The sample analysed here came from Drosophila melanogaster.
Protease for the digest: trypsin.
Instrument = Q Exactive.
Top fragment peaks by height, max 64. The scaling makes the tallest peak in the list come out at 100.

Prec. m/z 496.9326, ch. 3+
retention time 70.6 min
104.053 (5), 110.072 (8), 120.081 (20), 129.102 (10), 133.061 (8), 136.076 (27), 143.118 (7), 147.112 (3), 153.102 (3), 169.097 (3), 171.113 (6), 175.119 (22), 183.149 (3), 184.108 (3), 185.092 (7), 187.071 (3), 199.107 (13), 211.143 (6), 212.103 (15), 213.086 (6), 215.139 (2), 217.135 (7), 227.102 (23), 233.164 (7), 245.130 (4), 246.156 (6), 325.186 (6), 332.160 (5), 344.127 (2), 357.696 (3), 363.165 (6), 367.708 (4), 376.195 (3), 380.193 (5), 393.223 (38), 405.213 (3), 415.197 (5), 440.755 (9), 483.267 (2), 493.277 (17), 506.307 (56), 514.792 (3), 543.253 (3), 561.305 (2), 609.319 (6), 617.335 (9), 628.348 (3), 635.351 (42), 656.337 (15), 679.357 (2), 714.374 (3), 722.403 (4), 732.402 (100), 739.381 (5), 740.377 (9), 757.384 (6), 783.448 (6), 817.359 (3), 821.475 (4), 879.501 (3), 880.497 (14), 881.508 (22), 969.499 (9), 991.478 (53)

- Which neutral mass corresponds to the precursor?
  A neutral mass of 1487.776 Da follows from (m/z − 1.00728) × 3.

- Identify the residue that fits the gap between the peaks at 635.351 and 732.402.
  The match is proline (P): gap 97.051, residue mass 97.053.

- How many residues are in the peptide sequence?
  The peptide has 13 residues.

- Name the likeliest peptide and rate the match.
  LPNPAYTPEIFAR (secure)

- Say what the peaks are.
  120.081 -> imm(F), 136.076 -> imm(Y), 169.097 -> int. PA, 171.113 -> int. TP-CO, 175.119 -> y1, 183.149 -> a2, 184.108 -> int. PN-CO, 199.107 -> int. TP, 211.143 -> b2, 212.103 -> int. PN, 227.102 -> int. PE, 246.156 -> y2, 325.186 -> b3, 332.160 -> int. PAY, 357.696 -> y6-H2O^2, 376.195 -> y3-NH3, 380.193 -> int. PNPA, 393.223 -> y3, 405.213 -> b4-NH3, 493.277 -> b5, 506.307 -> y4, 543.253 -> int. PNPAY, 617.335 -> y5-H2O, 628.348 -> a6, 635.351 -> y5, 656.337 -> b6, 732.402 -> y6, 739.381 -> b7-H2O, 757.384 -> b7

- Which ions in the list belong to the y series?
  y1, y2, y3, y4, y5 and y6.

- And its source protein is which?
  Male fertility factor kl3 (kl-3, A8Y5B7), residues 3661 to 3673.

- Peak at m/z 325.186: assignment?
  The m/z 325.186 peak is b3, meaning the first 3 residues (LPN), charge 1+.